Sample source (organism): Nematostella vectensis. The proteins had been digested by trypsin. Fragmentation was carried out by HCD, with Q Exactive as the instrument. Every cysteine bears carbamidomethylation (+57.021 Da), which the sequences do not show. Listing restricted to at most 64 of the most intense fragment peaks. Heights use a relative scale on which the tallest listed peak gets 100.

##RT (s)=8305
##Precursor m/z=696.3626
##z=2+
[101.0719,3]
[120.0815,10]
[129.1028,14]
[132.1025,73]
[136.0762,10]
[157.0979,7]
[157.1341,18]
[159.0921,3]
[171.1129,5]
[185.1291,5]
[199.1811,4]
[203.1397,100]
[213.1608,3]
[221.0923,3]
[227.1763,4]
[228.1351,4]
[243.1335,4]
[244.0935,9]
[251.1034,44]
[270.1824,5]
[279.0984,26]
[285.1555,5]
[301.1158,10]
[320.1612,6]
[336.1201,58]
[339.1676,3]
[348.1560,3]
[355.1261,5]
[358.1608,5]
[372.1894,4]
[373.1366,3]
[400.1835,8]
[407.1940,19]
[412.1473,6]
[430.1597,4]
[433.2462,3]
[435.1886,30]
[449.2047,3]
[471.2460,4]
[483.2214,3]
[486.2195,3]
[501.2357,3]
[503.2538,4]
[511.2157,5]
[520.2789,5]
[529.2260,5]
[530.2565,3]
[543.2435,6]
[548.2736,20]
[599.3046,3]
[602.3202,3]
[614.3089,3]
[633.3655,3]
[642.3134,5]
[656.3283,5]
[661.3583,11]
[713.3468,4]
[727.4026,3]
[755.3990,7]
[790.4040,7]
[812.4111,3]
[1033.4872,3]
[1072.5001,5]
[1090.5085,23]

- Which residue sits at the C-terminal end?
  Leucine or isoleucine, symbol L/I.

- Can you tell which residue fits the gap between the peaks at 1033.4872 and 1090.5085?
  They sit 57.0213 apart, and that matches glycine (G) (residue mass 57.0215).

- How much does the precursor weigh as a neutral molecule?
  First m/z − 1.00728, then × 2: 1390.711 Da.

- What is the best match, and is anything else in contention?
  DYGVLLEDQGVAL
Posterior probability: 0.99

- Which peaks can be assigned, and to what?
  * 203.1397 = y2
* 132.1025 = y1
* 336.1201 = b3
* 251.1034 = a2
* 435.1886 = b4
* 279.0984 = b2
* 1090.5085 = b10
* 548.2736 = b5
* 407.1940 = a4
* 129.1028 = internal GV-CO
* 661.3583 = b6
* 301.1158 = internal DQG
* 136.0762 = imm. Y
* 244.0935 = internal DQ
* 400.1835 = internal DQGV
* 790.4040 = b7
* 157.0979 = internal GV
* 320.1612 = internal YGV
* 285.1555 = internal QGV
* 520.2789 = a5
* 358.1608 = internal LED
* 171.1129 = internal VA
* 1072.5001 = b10-H2O
* 185.1291 = y2-H2O
* 270.1824 = internal GVL
* 355.1261 = internal EDQ-H2O
* 243.1335 = internal LE
* 228.1351 = internal GVA
* 227.1763 = internal LL
* 713.3468 = y7-H2O
* 199.1811 = internal LL-CO
* 471.2460 = internal LLED
* 430.1597 = internal EDQG
* 373.1366 = internal EDQ
* 633.3655 = a6
* 1033.4872 = b9
* 486.2195 = internal LEDQ
* 433.2462 = internal YGVL
* 221.0923 = internal YG
* 602.3202 = y6
* 101.0719 = imm. Q
* 213.1608 = internal VL